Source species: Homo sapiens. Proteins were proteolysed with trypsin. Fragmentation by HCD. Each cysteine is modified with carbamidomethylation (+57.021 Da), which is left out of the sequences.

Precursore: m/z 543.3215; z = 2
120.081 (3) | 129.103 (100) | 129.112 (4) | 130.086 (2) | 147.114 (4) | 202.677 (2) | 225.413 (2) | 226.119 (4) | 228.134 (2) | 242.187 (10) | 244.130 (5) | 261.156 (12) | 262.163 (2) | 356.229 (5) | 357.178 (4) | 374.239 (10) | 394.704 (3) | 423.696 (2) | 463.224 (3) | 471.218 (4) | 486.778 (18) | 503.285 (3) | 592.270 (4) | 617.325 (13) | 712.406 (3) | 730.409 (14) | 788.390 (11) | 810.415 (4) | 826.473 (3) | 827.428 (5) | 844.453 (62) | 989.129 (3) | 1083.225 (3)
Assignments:
147.114,y1 +K
261.156,y2 +N
374.239,y3 +I
503.285,y4 +E
617.325,y5 +N
730.409,y6 +L
844.453,y7 +N
486.778,y8(2+) +K
242.187,b2 +LK
356.229,b3 +N
712.406,b6 +LNE
129.103,y1-H2O
130.086,y1-NH3
244.130,y2-NH3
827.428,y7-NH3
228.134,int. NL
357.178,int. LNE
471.218,int. NLNE
Sequences that fit:
1) LKNLNEINK	0.99
Modified residues: none | Elemental formula: C47H84N14O15 | Error: +4.0 ppm | Explained intensity: 84% | From protein: Sestrin-3 (SESN3, P58005)